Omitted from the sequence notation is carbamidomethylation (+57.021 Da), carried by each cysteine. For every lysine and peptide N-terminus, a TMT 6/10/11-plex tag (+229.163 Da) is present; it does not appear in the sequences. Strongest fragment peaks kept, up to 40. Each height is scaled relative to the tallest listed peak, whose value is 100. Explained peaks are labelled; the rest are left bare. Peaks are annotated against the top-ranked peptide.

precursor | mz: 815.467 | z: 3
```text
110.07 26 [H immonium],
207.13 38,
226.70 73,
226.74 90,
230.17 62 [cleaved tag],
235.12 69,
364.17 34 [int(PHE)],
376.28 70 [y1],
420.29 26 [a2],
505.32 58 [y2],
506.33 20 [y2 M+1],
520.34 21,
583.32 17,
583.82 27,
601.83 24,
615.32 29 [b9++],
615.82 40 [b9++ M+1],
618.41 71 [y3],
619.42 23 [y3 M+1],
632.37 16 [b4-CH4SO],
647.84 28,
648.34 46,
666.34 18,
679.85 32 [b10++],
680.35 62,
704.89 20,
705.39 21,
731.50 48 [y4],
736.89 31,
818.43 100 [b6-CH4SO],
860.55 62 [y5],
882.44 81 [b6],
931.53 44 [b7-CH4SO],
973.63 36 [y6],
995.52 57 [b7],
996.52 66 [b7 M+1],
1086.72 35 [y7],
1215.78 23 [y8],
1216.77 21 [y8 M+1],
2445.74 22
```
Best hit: AFM[Oxidation]TADLPHELIELLEK
P(correct): 99%
Close rivals: none found
Mods: oxidation on M3
Elemental formula: C106[13C]8H184N22[15N]2O32S
Theoretical neutral mass: 2443.3438 Da
Share of listed intensity explained: 64%
Bonds covered: 10 of 16
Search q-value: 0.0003
Precursor neutral mass: 2443.379 Da
Order not shown by the fragments: A1-D6, P8-H9

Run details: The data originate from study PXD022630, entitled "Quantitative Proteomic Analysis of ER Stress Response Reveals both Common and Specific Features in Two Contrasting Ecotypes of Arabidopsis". Species of origin: Arabidopsis thaliana. Enzyme used for proteolysis: trypsin. The spectra come from Q Exactive, and fragmentation was by HCD.